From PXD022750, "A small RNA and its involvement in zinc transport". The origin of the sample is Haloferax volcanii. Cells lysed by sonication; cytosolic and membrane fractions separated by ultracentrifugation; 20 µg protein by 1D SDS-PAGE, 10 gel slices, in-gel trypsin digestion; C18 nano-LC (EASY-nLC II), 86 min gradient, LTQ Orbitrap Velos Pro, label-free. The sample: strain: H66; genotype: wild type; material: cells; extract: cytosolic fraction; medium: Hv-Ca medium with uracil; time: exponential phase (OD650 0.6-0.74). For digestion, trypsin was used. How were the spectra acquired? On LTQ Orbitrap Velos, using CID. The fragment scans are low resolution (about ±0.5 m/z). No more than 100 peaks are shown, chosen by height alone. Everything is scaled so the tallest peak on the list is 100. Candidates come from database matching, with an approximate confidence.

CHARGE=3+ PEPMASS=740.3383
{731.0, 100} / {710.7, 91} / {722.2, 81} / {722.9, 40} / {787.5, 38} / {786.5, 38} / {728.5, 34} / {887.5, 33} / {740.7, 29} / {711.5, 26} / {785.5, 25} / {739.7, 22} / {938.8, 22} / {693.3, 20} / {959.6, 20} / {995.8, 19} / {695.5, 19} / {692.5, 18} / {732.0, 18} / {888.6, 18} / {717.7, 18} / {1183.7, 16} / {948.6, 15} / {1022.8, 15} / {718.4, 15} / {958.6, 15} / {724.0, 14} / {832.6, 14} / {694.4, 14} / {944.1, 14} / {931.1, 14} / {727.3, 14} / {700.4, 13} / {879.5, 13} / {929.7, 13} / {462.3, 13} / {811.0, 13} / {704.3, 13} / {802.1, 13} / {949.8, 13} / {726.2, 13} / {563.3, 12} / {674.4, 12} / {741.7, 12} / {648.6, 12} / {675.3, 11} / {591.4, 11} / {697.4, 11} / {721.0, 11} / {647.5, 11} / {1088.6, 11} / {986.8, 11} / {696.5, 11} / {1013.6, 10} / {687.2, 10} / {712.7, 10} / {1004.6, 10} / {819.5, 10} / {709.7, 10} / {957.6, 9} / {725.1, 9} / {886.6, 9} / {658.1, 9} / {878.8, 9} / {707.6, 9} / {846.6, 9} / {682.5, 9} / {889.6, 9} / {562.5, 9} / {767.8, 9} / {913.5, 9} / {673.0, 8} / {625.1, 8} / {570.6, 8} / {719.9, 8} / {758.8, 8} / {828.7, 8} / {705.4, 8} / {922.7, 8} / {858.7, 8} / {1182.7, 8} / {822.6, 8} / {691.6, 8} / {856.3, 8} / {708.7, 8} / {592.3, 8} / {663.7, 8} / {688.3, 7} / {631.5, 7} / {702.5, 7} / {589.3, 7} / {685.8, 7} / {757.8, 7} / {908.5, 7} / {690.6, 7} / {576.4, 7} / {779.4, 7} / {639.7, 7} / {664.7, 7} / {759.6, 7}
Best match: EVNPSADVQQAMEQQTSAER selected as M+1 (0.35) / EVNPSADVQQ[+0.9840]AMEQQTSAER (0.20) / EVNPSADVQ[+0.9840]QAMEQQTSAER (0.10) / EVNPSADVQQAMEQQ[+0.9840]TSAER (0.10)
Observed mass: 2217.993 Da (M+1 peak)
Annotated peaks for the first candidate:
462.3	y4
563.3	y5
570.6	b11^2
639.7	y11^2
700.4	b13^2
811.0	y14^2
819.5	y7
846.6	y15^2
948.6	y8